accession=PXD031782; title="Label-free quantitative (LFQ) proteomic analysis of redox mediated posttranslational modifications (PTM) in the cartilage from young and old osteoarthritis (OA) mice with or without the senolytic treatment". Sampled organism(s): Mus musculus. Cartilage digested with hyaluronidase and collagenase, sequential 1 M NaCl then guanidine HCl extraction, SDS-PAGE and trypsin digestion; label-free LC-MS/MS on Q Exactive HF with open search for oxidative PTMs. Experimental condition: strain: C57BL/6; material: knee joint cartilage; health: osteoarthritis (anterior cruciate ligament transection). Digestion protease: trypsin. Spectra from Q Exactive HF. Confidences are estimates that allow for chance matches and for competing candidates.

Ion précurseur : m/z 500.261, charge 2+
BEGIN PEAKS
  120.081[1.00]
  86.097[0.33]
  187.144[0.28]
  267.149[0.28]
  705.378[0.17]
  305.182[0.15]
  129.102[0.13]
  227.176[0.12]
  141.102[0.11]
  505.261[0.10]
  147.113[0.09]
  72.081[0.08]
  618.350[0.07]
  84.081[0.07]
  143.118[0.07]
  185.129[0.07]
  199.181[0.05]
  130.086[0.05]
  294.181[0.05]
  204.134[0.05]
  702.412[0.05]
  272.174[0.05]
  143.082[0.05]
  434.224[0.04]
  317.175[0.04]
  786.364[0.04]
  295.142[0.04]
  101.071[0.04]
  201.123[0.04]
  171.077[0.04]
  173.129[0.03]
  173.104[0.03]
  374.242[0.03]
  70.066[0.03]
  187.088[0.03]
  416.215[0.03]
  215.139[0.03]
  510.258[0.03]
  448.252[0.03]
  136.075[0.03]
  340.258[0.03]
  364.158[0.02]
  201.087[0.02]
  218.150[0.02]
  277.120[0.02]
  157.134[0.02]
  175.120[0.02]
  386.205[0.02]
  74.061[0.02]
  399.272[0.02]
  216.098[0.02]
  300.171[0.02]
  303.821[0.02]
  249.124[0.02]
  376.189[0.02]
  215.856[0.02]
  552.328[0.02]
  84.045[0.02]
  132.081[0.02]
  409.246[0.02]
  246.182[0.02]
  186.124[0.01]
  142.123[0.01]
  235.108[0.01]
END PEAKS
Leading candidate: FFSLAETGK (0.99)
Modified residues: none
Formula: C47H70N10O14
Calculated monoisotopic mass: 998.5073 Da
Matched intensity: 63%
Bonds covered: 7 of 8
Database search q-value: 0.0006
From protein: Neutrophil collagenase (Mmp8, O70138)
Position in protein: 69-77
Protein's organism: Mus musculus
Observed mass: 998.507 Da
Annotation: 147.113 [y1 +K] | 204.134 [y2 +G] | 305.182 [y3 +T] | 434.224 [y4 +E] | 505.261 [y5 +A] | 618.350 [y6 +L] | 705.378 [y7 +S] | 295.142 [b2 +FF] | 129.102 [y1-H2O] | 130.086 [y1-NH3] | 186.124 [y2-H2O] | 416.215 [y4-H2O] | 267.149 [a2] | 157.134 [int. LA-CO] | 173.129 [int. SL-CO] | 185.129 [int. LA] | 201.087 [int. AE] | 201.123 [int. SL] | 235.108 [int. FS] | 74.061 [imm T] | 84.045 [imm E-H2O] | 84.081 [imm K-NH3] | 86.097 [imm L/I] | 120.081 [imm F]